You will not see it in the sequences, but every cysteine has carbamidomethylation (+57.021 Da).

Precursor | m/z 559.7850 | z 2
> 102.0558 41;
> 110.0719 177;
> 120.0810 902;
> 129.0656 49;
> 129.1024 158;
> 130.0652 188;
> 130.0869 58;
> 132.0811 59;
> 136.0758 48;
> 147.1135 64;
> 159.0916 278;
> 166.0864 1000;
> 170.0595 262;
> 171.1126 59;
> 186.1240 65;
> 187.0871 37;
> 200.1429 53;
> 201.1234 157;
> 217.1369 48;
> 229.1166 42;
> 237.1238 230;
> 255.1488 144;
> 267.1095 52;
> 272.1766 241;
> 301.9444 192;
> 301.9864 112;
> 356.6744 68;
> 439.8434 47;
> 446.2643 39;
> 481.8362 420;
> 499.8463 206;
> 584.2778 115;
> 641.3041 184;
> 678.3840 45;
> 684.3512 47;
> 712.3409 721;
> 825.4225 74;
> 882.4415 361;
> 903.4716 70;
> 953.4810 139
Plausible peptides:
1. HEGFLGALGAF - 99%
Mass error: -0.2 ppm
Matched intensity: 58%
Measured neutral mass: 1117.555 Da
What each peak is:
> 102.0558 41 immonium E;
> 110.0719 177 immonium H;
> 120.0810 902 immonium F;
> 129.0656 49 int. GA;
> 129.1024 158 ?;
> 130.0652 188 ?;
> 130.0869 58 ?;
> 132.0811 59 ?;
> 136.0758 48 ?;
> 147.1135 64 ?;
> 159.0916 278 ?;
> 166.0864 1000 y(1);
> 170.0595 262 ?;
> 171.1126 59 int. LG;
> 186.1240 65 ?;
> 187.0871 37 ?;
> 200.1429 53 ?;
> 201.1234 157 ?;
> 217.1369 48 ?;
> 229.1166 42 ?;
> 237.1238 230 y(2);
> 255.1488 144 ?;
> 267.1095 52 b(2);
> 272.1766 241 ?;
> 301.9444 192 ?;
> 301.9864 112 ?;
> 356.6744 68 b(7)++;
> 439.8434 47 ?;
> 446.2643 39 ?;
> 481.8362 420 ?;
> 499.8463 206 ?;
> 584.2778 115 b(5);
> 641.3041 184 b(6);
> 678.3840 45 ?;
> 684.3512 47 a(7);
> 712.3409 721 b(7);
> 825.4225 74 b(8);
> 882.4415 361 b(9);
> 903.4716 70 ?;
> 953.4810 139 b(10)

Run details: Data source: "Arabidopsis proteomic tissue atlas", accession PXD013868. Sample: Arabidopsis thaliana. The sample: strain: Columbia-0; genotype: wild type. Enzymatic digestion was performed using trypsin. Run on Q Exactive HF, fragmented with HCD.